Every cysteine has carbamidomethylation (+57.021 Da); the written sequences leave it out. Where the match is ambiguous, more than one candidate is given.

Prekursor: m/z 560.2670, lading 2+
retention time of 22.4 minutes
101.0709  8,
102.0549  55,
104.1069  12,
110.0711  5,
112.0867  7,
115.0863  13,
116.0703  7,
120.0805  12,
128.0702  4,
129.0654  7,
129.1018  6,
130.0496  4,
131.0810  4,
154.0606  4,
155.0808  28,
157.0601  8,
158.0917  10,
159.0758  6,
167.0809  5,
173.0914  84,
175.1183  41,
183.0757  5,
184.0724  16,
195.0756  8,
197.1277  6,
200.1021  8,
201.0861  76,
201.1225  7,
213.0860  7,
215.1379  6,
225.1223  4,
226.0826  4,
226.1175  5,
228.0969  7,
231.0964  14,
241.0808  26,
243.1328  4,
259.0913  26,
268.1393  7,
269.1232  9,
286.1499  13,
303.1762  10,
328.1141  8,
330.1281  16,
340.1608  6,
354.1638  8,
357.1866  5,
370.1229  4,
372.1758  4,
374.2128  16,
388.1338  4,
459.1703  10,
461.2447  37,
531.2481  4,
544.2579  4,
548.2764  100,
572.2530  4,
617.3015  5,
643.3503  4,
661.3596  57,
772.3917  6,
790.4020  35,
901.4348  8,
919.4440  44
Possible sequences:
1) AEEELSSAQR, 0.99
Modifications: none; Formula: C44H74N14O20; Share of listed intensity explained: 79%; Bond coverage: 8 of 9; Taxon: Brugia malayi; Residues the ladder does not order: A1-E2
Fragment ions: 175.1183 (y1 +R), 303.1762 (y2 +Q), 374.2128 (y3 +A), 461.2447 (y4 +S), 548.2764 (y5 +S), 661.3596 (y6 +L), 790.4020 (y7 +E), 919.4440 (y8 +E), 201.0861 (b2 +AE), 330.1281 (b3 +E), 459.1703 (b4 +E), 572.2530 (b5 +L), 158.0917 (y1-NH3), 286.1499 (y2-NH3), 357.1866 (y3-NH3), 531.2481 (y5-NH3), 643.3503 (y6-H2O), 772.3917 (y7-H2O), 901.4348 (y8-H2O), 183.0757 (b2-H2O), 173.0914 (a2), 544.2579 (a5), 131.0810 (internal SA-CO), 159.0758 (internal SA), 200.1021 (internal AQ), 201.1225 (internal LS), 215.1379 (internal EL-CO), 225.1223 (internal EL-H2O), 231.0964 (internal EE-CO), 241.0808 (internal EE-H2O), 243.1328 (internal EL), 259.0913 (internal EE), 354.1638 (internal EEL-H2O), 370.1229 (internal EEE-H2O), 372.1758 (internal EEL), 388.1338 (internal EEE), 101.0709 (imm(Q)), 102.0549 (imm(E)), 112.0867 (imm(R-NH3))

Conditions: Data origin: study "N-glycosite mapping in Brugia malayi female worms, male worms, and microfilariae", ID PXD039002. Species of origin: Brugia malayi. The sample: material: microfilariae; time: microfilariae; treatment: PNGase F deglycosylation in 18O water; extract: total tryptic peptides (no enrichment). The protease here was trypsin. Acquired on Q Exactive with HCD.